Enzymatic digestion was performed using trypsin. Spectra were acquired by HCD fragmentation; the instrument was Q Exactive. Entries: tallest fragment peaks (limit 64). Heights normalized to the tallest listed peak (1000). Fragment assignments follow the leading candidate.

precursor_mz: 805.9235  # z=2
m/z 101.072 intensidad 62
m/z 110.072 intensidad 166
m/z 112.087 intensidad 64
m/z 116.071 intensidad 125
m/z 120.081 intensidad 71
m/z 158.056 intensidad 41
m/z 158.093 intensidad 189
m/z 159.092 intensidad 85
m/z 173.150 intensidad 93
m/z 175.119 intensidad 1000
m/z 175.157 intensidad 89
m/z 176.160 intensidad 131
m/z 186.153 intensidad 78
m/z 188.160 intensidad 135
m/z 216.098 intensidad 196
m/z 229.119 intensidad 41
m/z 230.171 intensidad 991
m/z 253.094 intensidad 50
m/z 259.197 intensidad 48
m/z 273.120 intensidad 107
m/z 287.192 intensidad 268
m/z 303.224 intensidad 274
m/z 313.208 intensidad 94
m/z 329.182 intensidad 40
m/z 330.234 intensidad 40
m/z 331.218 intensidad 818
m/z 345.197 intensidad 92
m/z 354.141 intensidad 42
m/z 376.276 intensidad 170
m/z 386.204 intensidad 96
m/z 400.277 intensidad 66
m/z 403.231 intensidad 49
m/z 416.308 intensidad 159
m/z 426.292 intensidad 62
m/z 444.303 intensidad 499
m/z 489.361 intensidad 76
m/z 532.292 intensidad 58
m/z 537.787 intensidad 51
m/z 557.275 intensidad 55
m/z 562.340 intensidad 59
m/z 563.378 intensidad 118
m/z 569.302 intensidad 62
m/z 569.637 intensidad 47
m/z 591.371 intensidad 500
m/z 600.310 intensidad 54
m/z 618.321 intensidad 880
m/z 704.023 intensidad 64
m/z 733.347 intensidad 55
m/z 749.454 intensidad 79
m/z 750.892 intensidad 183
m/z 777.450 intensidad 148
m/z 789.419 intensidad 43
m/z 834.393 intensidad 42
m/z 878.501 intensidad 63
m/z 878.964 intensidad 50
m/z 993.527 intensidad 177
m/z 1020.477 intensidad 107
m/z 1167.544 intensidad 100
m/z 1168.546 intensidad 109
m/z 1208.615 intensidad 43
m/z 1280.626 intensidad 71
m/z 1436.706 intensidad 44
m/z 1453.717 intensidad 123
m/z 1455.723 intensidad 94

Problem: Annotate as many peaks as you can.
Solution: y1 175.119, y3 403.231, y5 618.321, y6 733.347, y7 834.393, y8 1020.477, y9 1167.544, y10 1280.626, b1 331.218, b2 444.303, b3 591.371, b4 777.450, b5 878.501, b6 993.527, b8 1208.615, y1-NH3 158.093, y2-NH3 273.120, y3-NH3 386.204, y5-H2O 600.310, b2-H2O 426.292, a1 303.224, a2 416.308, a3 563.378, a4 749.454, int(SQ) 216.098, int(LD) 229.119, int(SQL) 329.182, imm Q 101.072, imm R-NH3 112.087, imm F 120.081, imm W 159.092, intact tag 230.171, y9 isotope 1168.546

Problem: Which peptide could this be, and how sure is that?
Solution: [TMT6plex]-TIFWTDSQLDR
ID confidence: 0.99

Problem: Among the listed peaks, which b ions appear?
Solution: b1, b2, b3, b4, b5, b6 and b8.

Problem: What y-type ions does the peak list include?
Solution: y1, y3, y5, y6, y7, y8, y9 and y10.

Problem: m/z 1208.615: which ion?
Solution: The peak at m/z 1208.615 is b8: the first 8 residues (TIFWTDSQ), charge 1+.